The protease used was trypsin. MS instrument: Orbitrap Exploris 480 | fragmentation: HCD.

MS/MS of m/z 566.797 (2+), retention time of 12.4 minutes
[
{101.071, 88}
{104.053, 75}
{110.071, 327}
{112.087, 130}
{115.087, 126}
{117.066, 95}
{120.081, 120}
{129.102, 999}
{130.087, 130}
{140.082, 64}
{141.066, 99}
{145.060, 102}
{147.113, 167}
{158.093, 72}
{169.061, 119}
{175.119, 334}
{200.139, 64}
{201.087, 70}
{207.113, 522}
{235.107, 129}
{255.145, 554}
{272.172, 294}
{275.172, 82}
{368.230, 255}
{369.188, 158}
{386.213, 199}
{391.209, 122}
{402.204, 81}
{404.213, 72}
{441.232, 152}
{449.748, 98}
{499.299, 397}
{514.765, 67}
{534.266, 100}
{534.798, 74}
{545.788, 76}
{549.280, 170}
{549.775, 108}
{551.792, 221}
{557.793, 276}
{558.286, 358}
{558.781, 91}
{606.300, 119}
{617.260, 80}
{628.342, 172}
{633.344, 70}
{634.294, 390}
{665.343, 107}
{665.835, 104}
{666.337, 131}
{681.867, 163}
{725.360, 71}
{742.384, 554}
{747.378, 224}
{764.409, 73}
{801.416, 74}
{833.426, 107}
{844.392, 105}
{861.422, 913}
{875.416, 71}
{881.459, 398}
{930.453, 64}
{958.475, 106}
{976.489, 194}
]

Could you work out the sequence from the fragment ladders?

The precursor sits at m/z 566.797 with charge 2+, so the neutral mass is 1131.579 Da.

y-ion series, C-terminus onward, starting at 19.018 (water plus a proton):
y1 175.119: +156.101 = R
y2 272.172: +97.053 = P
y3 386.213: +114.041 = N
y4 499.299: +113.086 = L/I
y5 628.342: +129.043 = E
y6 742.384: +114.042 = N
From the final y ion to the whole peptide (MH+): 390.20 = a stretch of undetermined residues

For the b series, read from the N-terminus and start from a proton (1.007):
b2 235.107: +234.100 = a gap (could be A + Y, or F + S, or H + P, in either order)
b3 391.209: +156.102 = R
b5 634.294: +243.085 = a gap (could be D + Q, or E + N, or G + W, in either order)
b6 747.378: +113.084 = L/I
b7 861.422: +114.044 = N
b8 958.475: +97.053 = P
MH+ less water exceeds the last b ion by 156.10, corresponding to R

From these steps alone: [gap 234.100]RNELNPR. Each L may be isoleucine.

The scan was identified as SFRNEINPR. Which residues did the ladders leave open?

- SF: calculated 234.100, observed 234.100
The whole peptide comes to 1131.579 Da, against 1131.579 measured.

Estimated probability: 99%
Fragment annotation:
175.119  y1 +R
272.172  y2 +P
386.213  y3 +N
499.299  y4 +I
628.342  y5 +E
742.384  y6 +N
449.748  y7^2+ +R
235.107  b2 +SF
391.209  b3 +R
634.294  b5 +NE
747.378  b6 +I
861.422  b7 +N
958.475  b8 +P
158.093  y1-17
255.145  y2-17
369.188  y3-17
725.360  y6-17
881.459  y7-17
441.232  y7-17^2+
514.765  y8-17^2+
844.392  b7-17
207.113  a2
606.300  a5
833.426  a7
557.793  p-18^2+
558.286  p-17^2+
112.087  imm R-17
120.081  imm F